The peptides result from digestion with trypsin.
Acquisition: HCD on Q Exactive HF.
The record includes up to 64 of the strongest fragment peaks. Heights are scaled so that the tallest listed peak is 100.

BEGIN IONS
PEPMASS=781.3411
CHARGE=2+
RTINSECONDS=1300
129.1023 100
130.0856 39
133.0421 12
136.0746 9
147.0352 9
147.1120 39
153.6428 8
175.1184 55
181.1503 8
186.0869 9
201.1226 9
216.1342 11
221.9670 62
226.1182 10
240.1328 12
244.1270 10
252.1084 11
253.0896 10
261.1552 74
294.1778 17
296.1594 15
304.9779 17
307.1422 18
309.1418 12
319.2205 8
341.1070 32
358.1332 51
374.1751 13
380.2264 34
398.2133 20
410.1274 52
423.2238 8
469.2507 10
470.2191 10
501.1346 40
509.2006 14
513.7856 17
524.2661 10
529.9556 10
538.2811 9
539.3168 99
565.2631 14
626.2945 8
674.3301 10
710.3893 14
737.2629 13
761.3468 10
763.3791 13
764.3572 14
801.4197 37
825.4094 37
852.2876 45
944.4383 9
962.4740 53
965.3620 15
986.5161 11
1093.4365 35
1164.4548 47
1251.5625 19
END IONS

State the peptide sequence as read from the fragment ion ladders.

Precursor m/z 781.3411, charge 2+, neutral mass 1560.668 Da.

y series | from C-terminus | start H2O + H+ (19.018):
y1 147.1120: +128.0942 = K
y2 261.1552: +114.0432 = N
y3 398.2133: +137.0581 = H
y4 469.2507: +71.0374 = A
y6 710.3893: +241.1386 = possibly L/I + Q (order not shown)
y7 825.4094: +115.0201 = D
y8 962.4740: +137.0646 = H
From the last y ion up to MH+: 599.20 = unidentified residues

From a start of one proton (1.007), the b ions read from the N-terminal end:
b? 341.1070: +340.0997 = unidentified residues
b? 501.1346: +160.0276 = C(+57.02)
b? 737.2629: +236.1283 = possibly H + V (order not shown)
b? 852.2876: +115.0247 = D
b? 965.3620: +113.0744 = L/I
b? 1093.4365: +128.0745 = Q
b? 1164.4548: +71.0183 = A
Remaining mass between the last b ion and MH+ - H2O: 379.21 = unidentified residues

Joining the ladders at b 501.1346 and y 962.4740: 99.07 = V

So far the sequence reads [gap 340.0997]C[Carbamidomethyl]VHDLQAHNK, with masses in place of the unread parts. L = Leu or Ile.

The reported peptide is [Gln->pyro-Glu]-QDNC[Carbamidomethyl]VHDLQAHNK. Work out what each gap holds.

- [Gln->pyro-Glu]-QDN: calculated 340.102, observed 340.0997
Peptide mass: 1560.674 Da (calculated).

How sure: very high, 99%
Interpreted peaks:
147.1120 y1
261.1552 y2
398.2133 y3
469.2507 y4
710.3893 y6
825.4094 y7
962.4740 y8
341.1070 b3
501.1346 b4
737.2629 b6
852.2876 b7
965.3620 b8
1093.4365 b9
1164.4548 b10
129.1023 y1-18
130.0856 y1-17
244.1270 y2-17
133.0421 immonium C(cam)